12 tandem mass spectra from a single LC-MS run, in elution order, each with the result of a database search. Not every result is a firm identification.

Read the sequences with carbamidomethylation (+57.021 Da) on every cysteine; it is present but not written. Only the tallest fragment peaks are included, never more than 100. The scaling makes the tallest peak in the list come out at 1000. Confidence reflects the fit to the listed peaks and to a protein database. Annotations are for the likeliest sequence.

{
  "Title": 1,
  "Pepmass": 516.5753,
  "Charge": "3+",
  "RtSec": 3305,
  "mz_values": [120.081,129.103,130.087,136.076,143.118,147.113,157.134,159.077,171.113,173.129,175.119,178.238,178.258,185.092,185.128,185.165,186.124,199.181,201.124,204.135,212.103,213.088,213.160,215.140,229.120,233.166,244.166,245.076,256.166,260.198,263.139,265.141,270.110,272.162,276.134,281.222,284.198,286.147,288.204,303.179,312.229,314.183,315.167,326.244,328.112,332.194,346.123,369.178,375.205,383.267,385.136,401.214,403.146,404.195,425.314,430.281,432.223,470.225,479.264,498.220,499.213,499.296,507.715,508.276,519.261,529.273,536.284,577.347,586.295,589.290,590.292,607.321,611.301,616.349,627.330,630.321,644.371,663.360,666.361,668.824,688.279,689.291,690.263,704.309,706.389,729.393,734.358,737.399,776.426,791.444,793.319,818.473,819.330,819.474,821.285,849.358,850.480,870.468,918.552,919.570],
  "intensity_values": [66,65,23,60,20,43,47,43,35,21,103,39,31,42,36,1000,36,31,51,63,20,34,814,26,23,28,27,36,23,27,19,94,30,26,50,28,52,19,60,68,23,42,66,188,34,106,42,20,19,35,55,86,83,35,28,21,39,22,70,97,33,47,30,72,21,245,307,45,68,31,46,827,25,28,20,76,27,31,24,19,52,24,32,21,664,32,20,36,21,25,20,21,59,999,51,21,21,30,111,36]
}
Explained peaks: y1 +R (175.12), y2 +Q (303.18), y3 +E (432.22), y4 +P (529.27), y4^2 (265.14), y5 +T (630.32), y6 +V (729.39), y10^2 (611.30), b2 +DP (213.09), b7 (819.33), y2-17 (286.15), a2 (185.09)
Best match: DPNPELMVTPEQR plus a sodium ion in place of a proton (+21.982 Da), site not determined (weak, 40%)

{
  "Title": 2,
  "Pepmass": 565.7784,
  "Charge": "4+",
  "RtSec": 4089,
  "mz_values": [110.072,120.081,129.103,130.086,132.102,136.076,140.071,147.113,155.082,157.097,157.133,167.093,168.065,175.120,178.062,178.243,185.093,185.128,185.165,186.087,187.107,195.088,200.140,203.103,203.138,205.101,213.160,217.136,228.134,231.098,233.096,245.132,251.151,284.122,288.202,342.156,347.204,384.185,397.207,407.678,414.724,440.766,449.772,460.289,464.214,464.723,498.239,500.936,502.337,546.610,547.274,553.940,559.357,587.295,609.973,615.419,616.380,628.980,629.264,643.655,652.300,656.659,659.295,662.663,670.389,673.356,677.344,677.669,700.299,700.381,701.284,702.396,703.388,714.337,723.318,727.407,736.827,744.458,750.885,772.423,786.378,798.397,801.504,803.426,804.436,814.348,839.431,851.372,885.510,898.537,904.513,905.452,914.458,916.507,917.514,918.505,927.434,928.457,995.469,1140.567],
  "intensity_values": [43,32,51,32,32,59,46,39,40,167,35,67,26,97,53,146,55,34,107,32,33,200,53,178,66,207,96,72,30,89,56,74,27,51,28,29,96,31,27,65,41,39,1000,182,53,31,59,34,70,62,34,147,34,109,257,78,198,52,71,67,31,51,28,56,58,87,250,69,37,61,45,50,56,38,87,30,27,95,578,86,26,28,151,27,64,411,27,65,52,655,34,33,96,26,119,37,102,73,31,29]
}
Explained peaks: y1 +R (175.12), y3 +TA (347.20), y4 +L (460.29), y5 +V (559.36), y6 +G (616.38), y17^2 (914.46), y17^3 (609.97), y18^3 +T (643.66), y19^3 +T (677.34), b2 +TE (231.10), b12^2 (659.30), b13^2 +Q (723.32), b16^2 +AQG (851.37), y7-17 (727.41), y17-18^2 (905.45), b15-17^2 (814.35), a2 (203.10), immonium H (110.07)
Best match: TETTPDDIHGIVQAQGVLTAR + a calcium ion in place of two protons (+37.947 Da) (site open) (strong, 90%)

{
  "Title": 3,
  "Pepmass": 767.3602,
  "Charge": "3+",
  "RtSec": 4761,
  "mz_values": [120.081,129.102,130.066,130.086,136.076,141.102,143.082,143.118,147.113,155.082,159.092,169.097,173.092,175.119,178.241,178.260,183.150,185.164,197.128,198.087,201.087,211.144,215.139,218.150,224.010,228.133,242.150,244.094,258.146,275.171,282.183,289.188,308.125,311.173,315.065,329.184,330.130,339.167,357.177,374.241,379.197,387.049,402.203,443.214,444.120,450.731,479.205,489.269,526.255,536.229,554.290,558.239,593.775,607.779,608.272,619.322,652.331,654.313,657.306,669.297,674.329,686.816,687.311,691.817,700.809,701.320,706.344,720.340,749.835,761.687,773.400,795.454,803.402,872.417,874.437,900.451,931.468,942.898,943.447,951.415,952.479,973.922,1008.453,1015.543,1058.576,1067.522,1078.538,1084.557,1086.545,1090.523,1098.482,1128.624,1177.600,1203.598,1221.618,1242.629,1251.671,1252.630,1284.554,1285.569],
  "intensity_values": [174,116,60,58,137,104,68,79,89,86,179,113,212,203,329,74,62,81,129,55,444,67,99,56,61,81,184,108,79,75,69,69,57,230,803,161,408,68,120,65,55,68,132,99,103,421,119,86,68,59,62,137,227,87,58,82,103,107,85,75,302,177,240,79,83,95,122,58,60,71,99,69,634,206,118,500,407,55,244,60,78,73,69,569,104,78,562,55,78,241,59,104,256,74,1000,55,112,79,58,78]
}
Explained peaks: y1 +R (175.12), y6 (619.32), y7 +S (706.34), y8 +P (803.40), y8^2 (402.20), y9 +P (900.45), y9^2 (450.73), y10 +W (1086.55), y12 +GV (1242.63), b2 +AA (143.08), b3 +V (242.15), precursor-17^3 (761.69), immonium Y (136.08), immonium W (159.09)
Best match: AAVLNAYTDTGVWPPSSTAQGR with a calcium ion in place of two protons (+37.947 Da) (unlocalised) (weak, 40%)

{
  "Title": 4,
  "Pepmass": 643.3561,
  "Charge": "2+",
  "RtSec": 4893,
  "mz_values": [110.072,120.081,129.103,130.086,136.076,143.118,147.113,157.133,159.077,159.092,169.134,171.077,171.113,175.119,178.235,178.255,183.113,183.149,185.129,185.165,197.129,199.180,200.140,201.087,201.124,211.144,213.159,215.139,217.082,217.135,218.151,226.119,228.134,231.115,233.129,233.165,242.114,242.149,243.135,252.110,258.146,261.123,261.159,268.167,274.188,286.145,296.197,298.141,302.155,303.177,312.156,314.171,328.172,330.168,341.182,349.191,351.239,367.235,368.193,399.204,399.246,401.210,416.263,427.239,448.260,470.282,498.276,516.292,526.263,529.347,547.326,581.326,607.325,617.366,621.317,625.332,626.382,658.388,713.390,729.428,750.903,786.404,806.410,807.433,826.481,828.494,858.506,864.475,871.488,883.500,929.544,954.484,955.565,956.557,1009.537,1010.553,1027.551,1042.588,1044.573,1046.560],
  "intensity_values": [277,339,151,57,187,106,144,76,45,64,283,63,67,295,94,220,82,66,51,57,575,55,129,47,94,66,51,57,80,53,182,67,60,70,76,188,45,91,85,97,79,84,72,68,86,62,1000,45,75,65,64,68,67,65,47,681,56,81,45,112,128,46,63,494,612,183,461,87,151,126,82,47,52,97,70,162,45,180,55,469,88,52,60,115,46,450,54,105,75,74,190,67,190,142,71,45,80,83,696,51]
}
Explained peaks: y1 +R (175.12), y2 +Q (303.18), y3 +L (416.26), y4 +L (529.35), y5 +E (658.39), y6 +A (729.43), y7 +V (828.49), y8 +T (929.54), y9 +N[Deamidated] (1044.57), b3 +AGI (242.15), y9-17 (1027.55)
Best match: AGIN[Deamidated]TVAELLQR (very strong, 99%)
Monoisotopic mass: 1284.7038 Da

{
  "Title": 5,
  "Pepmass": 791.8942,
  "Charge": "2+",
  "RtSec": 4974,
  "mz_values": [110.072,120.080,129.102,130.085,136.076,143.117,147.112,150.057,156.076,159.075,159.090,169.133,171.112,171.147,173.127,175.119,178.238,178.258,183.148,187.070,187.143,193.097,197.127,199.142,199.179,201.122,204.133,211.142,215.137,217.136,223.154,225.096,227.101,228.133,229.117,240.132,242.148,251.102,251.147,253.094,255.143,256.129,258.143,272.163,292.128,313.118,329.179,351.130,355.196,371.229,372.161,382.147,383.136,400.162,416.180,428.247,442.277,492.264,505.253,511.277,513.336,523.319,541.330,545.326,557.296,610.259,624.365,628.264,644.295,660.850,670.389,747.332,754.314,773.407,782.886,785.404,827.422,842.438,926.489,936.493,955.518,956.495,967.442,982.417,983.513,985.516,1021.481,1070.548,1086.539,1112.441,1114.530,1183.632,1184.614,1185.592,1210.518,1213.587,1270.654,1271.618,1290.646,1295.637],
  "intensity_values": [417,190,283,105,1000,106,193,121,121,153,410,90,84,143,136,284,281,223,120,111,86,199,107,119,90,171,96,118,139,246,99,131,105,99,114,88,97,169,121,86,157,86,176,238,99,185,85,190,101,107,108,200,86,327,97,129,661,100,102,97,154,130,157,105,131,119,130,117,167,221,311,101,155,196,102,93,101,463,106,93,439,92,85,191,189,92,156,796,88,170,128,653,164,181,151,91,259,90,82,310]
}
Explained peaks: y1 +R (175.12), y4 +GIP (442.28), y6 +ID (670.39), y8 +GD (842.44), y9 +L (955.52), y10 +D (1070.55), y11 +L (1183.63), y12^2 +H (660.85), b3 +FN[Deamidated]H (400.16), y2-17 (255.14), b3-18 (382.15), b3-17 (383.14), b5-18 (610.26), precursor-18^2 (782.89), immonium H (110.07), immonium F (120.08)
Best match: FN[Deamidated]HLDLGDIDGIPR (strong, 95%)
Monoisotopic mass: 1581.7787 Da

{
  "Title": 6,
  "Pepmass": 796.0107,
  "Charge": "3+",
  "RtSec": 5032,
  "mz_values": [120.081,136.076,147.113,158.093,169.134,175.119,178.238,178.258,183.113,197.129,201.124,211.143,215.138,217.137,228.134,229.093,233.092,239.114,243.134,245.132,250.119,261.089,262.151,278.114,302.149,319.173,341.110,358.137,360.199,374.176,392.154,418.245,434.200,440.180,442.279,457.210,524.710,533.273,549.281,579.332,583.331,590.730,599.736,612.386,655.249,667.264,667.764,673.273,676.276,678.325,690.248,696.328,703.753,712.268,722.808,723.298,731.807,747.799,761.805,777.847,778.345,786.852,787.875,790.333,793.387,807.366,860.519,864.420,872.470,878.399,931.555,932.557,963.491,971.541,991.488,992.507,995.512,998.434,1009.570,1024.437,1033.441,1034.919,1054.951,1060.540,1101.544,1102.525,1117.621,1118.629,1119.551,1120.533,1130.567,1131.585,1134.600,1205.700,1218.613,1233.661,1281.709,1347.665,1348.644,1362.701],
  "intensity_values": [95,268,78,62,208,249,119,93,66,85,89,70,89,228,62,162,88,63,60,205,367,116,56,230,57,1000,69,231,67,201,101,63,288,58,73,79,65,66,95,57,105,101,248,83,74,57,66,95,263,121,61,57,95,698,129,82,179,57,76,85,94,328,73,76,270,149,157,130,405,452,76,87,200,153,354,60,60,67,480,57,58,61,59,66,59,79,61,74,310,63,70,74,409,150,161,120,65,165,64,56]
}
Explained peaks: y1 +R (175.12), y3 +SG (319.17), y4 +D (434.20), y5 +V (533.27), y6 +Y (696.33), y7 +P (793.39), y8 +A (864.42), y9 +V (963.49), y19^2 (1054.95), b2 +NY (278.11), b3 +N (392.15), y1-17 (158.09), y3-17 (302.15), y6-18 (678.33), y13-17^2 (747.80), b2-17 (261.09), a2 (250.12), precursor-17^3 (790.33), immonium Y (136.08)
Best match: NYNVNGVNYTMDVAPYVDSGR, carrying a potassium ion in place of a proton (+37.956 Da) at an undetermined site (strong, 90%)

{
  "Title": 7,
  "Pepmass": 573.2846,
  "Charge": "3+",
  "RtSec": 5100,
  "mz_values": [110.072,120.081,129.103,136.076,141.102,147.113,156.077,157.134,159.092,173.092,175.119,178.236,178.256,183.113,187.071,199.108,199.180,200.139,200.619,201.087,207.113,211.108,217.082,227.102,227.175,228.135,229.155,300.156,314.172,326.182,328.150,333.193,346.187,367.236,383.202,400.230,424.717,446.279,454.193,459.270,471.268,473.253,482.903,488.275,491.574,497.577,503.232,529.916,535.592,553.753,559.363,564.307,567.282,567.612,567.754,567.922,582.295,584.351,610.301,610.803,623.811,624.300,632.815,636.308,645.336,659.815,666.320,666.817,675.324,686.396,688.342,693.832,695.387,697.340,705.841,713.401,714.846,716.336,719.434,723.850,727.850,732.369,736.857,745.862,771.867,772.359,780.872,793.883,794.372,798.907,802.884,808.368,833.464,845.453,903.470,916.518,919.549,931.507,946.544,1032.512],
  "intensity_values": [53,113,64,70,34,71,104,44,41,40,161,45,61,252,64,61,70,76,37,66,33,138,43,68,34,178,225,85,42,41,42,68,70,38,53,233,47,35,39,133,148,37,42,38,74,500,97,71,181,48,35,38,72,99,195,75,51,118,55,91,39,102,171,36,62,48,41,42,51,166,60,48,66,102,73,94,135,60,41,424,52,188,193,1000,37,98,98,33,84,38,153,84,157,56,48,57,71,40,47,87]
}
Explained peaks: y1 +R (175.12), y3 +PQ (400.23), y3^2 (200.62), y4 +A (471.27), y5 +L (584.35), y6 +E (713.40), y10^2 (582.30), y11^2 +T (632.82), y12^2 +E (697.34), y13^2 +P (745.86), y13^3 (497.58), y14^2 +N (802.88), y14^3 (535.59), b2 +LN (228.14), y3-17 (383.20), y6-18 (695.39), y11-18^2 (623.81), y11-17^2 (624.30), y13-18^2 (736.86), y14-18^2 (793.88), y14-17^2 (794.37), b2-17 (211.11), a2 (200.14), precursor-18^3 (567.28), precursor-17^3 (567.61), int ELA (314.17), int PET (328.15)
Best match: LNPETLAVEELAPQR, carrying a calcium ion in place of two protons (+37.947 Da) at an undetermined site (strong, 90%)

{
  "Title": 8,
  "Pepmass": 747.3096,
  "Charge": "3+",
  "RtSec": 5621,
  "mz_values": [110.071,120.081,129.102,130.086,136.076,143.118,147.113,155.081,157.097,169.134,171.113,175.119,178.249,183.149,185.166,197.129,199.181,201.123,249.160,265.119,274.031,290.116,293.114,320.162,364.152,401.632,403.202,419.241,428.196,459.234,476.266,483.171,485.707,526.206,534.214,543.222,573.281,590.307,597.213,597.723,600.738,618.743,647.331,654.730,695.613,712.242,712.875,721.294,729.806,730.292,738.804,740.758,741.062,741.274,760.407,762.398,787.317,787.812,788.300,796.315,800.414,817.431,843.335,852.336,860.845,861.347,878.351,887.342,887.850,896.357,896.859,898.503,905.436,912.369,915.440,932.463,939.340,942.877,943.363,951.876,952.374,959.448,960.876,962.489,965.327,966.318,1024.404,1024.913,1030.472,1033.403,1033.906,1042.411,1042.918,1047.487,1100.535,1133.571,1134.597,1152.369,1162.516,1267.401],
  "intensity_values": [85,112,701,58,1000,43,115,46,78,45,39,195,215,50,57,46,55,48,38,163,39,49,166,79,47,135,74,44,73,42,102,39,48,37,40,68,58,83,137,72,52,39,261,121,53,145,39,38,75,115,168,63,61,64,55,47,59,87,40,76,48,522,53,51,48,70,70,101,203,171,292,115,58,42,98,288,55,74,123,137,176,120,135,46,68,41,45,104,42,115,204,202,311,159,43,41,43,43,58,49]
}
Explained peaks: y1 +R (175.12), y3 +PF (419.24), y4 +G (476.27), y5 +N (590.31), y6 +G (647.33), y7 +L (760.41), y8 +G (817.43), y9 +D (932.46), y10 +D (1047.49), y11 +D (1162.52), y14^2 +D[Cation:Ca]YI (796.32), y15^2 +E (860.85), y16^2 +A (896.36), y17^2 +E (960.88), y18^2 +Y (1042.41), b2 +GV (157.10), b3 +Y (320.16), b8 (965.33), y4-17 (459.23), y5-17 (573.28), y8-17 (800.41), y9-17 (915.44), y10-17 (1030.47), y14-18^2 (787.32), y14-17^2 (787.81), y15-17^2 (852.34), y16-18^2 (887.34), y16-17^2 (887.85), y17-18^2 (951.88), y17-17^2 (952.37), y18-18^2 (1033.40), y18-17^2 (1033.91), a2 (129.10), int GL-28 (143.12), int GP (155.08), int GL (171.11), int YE-28 (265.12), int YE (293.11), int YEA (364.15), immonium F (120.08), immonium Y (136.08), y15^2+i (861.35), y16^2+i (896.86), y18^2+i (1042.92)
Best match: GVYEAEDYIDDDGLGNGPFR with a calcium ion in place of two protons (+37.947 Da); the site is not settled (strong, 90%)

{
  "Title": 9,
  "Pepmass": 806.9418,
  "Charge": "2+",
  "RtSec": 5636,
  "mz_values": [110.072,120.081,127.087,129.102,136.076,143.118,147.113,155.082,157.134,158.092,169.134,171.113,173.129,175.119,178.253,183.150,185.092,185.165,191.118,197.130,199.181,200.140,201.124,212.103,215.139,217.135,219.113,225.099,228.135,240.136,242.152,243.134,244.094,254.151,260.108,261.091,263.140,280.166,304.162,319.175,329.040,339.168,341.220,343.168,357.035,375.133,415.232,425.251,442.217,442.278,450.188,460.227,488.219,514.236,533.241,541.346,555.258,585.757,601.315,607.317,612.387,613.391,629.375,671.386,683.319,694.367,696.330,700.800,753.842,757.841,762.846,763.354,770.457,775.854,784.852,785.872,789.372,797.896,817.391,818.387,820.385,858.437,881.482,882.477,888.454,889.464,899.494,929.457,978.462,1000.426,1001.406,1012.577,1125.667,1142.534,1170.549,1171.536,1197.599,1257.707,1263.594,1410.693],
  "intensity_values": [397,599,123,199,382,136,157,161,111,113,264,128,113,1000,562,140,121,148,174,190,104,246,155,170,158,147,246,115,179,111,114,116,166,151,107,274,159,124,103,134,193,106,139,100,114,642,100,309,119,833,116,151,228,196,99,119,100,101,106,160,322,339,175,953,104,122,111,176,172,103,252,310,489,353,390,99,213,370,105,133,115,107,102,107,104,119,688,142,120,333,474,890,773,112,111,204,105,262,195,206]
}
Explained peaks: y1 +R (175.12), y3 +SG (319.18), y7 (671.39), y8 +V (770.46), y9 +E (899.49), y10 +L (1012.58), y11 +L (1125.67), b2 +MQ[Deamidated] (261.09), b3 +N (375.13), b4 +I (488.22), y1-17 (158.09), y9-18 (881.48), y9-17 (882.48), a4 (460.23), int PVG (254.15), int NIL (341.22)
Best match: MQ[Deamidated]NILLEVPVGVSGR (moderate, 70%); else MQN[Deamidated]ILLEVPVGVSGR (very weak, 30%)
Positional isomers that this scan does not fully resolve.

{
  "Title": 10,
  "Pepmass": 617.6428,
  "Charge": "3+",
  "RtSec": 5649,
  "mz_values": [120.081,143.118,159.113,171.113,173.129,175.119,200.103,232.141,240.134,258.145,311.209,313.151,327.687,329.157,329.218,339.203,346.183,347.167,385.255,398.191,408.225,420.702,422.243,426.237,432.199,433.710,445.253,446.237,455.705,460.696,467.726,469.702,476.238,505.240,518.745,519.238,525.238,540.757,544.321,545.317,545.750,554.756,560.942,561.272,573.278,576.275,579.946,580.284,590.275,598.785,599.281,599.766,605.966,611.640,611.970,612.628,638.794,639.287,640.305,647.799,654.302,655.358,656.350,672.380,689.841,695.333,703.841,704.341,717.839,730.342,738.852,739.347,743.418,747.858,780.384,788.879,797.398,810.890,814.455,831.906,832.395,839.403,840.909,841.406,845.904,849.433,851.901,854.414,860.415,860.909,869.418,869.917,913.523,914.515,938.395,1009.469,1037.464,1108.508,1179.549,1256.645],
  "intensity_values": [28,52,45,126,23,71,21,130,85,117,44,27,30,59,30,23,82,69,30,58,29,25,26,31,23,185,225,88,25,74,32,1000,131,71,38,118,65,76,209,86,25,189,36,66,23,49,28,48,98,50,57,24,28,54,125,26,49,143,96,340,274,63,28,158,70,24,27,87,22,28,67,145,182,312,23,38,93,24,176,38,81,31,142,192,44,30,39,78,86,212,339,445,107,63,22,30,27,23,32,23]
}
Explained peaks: y1 +R (175.12), y2 +G (232.14), y3 +N (346.18), y4 +V (445.25), y5 +V (544.32), y6 +Q (672.38), y7 +A (743.42), y8 +A (814.46), y9 +V (913.52), y12^2 +PMD[Cation:Ca] (647.80), y13^2 +I (704.34), y14^2 +S (747.86), y15^2 +V (797.40), y16^2 +S (840.91), y16^3 (560.94), y17^2 +G (869.42), y17^3 (579.95), b2 +LG (171.11), b3 +S (258.15), b9 (938.40), b10 +V (1037.46), b11 +A (1108.51), b12 +A (1179.55), y3-17 (329.16), y6-17 (655.36), y10-17^2 (525.24), y12-18^2 (638.79), y12-17^2 (639.29), y13-18^2 (695.33), y14-18^2 (738.85), y14-17^2 (739.35), y15-17^2 (788.88), y16-18^2 (831.91), y16-17^2 (832.40), y17-18^2 (860.42), y17-17^2 (860.91), b3-18 (240.13), b4-18 (339.20), b5-18 (426.24), a2 (143.12), a10 (1009.47), precursor-18^3 (611.64), precursor-17^3 (611.97), int AQ (200.10), y16^3+i (561.27), y17^3+i (580.28), y16^2+i (841.41), y17^2+i (869.92)
Best match: LGSVSIPMDVAAQVVNGR with a calcium ion in place of two protons (+37.947 Da); the site is not settled (strong, 90%)

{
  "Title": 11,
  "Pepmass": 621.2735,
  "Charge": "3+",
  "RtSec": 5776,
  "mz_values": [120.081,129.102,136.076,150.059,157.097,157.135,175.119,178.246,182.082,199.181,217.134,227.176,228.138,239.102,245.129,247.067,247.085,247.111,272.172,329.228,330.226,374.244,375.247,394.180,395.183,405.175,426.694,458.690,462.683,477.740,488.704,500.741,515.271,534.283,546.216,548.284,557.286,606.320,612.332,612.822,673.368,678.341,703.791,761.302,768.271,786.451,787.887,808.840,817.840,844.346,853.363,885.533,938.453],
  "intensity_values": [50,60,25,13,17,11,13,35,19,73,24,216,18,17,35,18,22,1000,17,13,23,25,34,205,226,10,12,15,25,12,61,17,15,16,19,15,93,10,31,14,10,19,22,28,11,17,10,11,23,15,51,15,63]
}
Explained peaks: y1 +R (175.12), y2 +P (272.17), y4 +WG (515.27), y5 +Y (678.34), y7 +PY (938.45), y11^2 (703.79), y12^2 +D (761.30), y13^2 +I (817.84), y14^2 +A (853.36), b2 +GV (157.10), b3 +A (228.14), y13-18^2 (808.84), a2 (129.10), immonium Y (136.08)
Best match: GVAIDSIDDPYYWGPR, carrying a calcium ion in place of two protons (+37.947 Da) at an undetermined site (weak, 40%)

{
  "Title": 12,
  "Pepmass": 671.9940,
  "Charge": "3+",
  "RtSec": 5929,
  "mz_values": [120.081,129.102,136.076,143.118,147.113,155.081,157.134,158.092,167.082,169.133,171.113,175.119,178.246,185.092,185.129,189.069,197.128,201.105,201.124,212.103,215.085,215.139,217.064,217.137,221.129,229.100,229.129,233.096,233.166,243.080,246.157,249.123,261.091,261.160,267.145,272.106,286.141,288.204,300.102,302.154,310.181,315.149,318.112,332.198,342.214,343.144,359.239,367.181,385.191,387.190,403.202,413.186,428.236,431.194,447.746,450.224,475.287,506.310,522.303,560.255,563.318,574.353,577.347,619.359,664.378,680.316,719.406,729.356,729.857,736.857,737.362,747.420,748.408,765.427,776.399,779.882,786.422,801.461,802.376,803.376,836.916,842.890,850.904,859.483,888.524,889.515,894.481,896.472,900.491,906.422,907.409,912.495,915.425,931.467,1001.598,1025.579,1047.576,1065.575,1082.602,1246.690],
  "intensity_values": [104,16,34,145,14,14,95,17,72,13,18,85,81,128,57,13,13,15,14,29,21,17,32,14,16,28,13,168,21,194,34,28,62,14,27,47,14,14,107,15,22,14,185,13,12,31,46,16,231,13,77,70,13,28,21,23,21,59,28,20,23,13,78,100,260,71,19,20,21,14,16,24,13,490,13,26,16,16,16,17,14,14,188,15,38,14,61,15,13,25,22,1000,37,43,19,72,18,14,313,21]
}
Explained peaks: y1 +R (175.12), y2 +I (288.20), y3 +A (359.24), y4 +Y (522.30), y5 +P (619.36), y5^2 (310.18), y11^2 (680.32), y12^2 +I (736.86), y13^2 +M (802.38), y14^2 +P (850.90), y15^2 +E (915.43), b2 +AL (185.13), y1-17 (158.09), y3-17 (342.21), y15-18^2 (906.42), a2 (157.13), immonium F (120.08), immonium Y (136.08), y12^2+i (737.36)
Best match: ALEPMIPSEEEFPYAIR and a sodium ion in place of a proton (+21.982 Da), position not fixed by the fragments (strong, 90%)

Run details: Sample source (organism): Moorella thermoacetica ATCC 39073. The sample: strain: ATCC 39073. The proteins were cleaved with trypsin. Instrument = Orbitrap Fusion Lumos; fragmentation = HCD.